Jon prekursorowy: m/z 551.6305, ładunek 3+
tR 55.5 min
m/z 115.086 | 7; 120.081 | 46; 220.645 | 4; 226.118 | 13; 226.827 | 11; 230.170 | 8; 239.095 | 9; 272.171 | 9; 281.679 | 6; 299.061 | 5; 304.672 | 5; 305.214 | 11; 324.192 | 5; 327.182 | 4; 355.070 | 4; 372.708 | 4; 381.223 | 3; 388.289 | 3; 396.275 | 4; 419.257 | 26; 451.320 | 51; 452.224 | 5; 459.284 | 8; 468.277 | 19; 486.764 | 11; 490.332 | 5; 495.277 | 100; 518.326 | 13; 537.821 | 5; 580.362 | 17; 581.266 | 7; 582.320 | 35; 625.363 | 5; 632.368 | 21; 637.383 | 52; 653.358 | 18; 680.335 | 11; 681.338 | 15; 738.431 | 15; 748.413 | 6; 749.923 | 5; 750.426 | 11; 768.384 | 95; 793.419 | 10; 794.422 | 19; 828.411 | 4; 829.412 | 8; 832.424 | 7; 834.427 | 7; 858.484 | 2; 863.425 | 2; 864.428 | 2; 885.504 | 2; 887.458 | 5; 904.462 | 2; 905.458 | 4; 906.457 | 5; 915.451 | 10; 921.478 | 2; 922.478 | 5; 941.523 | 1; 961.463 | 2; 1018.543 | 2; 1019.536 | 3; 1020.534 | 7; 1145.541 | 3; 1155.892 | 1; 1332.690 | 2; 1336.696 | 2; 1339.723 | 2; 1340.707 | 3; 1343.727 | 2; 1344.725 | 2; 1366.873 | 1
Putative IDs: {"(+304.21)-YNADFTGEK(+304.21)": "99%"}
Mods: a TMTpro tag on the N-terminus and a TMTpro tag on K9 | Formula: C62[13C]14H115N13[15N]4O23 | Theoretical neutral mass: 1651.8703 Da | Explained intensity: 46% | Backbone bonds with an ion: 8 of 8 | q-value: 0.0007 | Measured neutral mass: 1651.870 Da | Residues the ladder does not order: none
Interpreted peaks: b4 = 768.384, y3 = 637.383, y1 = 451.320, imm F = 120.081, b2 = 582.320, b1 = 468.277, b3 = 653.358, y2 = 580.362, y4 = 738.431, whole tag = 305.214, b5 = 915.451, y2-H2O++ = 281.679, a5 = 887.458, a3 = 625.363, y5 = 885.504

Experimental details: Proteins were proteolysed with trypsin. Source instrument: Orbitrap Fusion Lumos.